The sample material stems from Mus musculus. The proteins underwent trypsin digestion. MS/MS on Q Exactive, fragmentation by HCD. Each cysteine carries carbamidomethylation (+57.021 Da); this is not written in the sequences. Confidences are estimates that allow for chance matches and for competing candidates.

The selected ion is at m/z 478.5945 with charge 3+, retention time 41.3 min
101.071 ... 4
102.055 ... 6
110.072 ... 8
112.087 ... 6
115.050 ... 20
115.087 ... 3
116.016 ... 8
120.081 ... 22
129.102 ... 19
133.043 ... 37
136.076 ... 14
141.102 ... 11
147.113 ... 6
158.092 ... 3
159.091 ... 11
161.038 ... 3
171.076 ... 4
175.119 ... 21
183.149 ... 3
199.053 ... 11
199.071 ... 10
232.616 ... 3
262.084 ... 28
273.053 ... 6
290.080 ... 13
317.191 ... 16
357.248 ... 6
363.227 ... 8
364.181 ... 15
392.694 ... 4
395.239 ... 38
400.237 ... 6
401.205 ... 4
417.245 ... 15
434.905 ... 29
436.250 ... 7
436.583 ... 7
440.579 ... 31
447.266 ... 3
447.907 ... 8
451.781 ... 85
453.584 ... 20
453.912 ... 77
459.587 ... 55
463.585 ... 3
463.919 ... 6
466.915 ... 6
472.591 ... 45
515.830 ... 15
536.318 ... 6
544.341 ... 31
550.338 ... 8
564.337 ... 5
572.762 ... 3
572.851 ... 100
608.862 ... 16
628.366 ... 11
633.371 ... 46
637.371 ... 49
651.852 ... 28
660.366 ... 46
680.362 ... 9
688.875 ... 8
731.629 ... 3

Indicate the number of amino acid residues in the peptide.
It has 10 residues.

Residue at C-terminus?
The residue is arginine (R).

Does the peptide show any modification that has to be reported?
Yes, it carries a diglycine remnant of ubiquitin on K3.

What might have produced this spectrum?
CEK[+114.0429]LRPTLFR [near certain, 99%]

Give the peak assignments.
y1 at 175.119 | y4 at 536.318 | y5 at 633.371 | y5++ at 317.191 | y6++ at 395.239 | y7++ at 451.781 | y8++ at 572.851 | y9++ at 637.371 | b2 at 290.080 | b5++ at 401.205 | y1-NH3 at 158.092 | y8-NH3++ at 564.337 | y9-H2O++ at 628.366 | b5-NH3++ at 392.694 | a1 at 133.043 | a2 at 262.084 | p-H2O+++ at 472.591 | Imm-E at 102.055 | Imm-R-NH3 at 112.087 | Imm-F at 120.081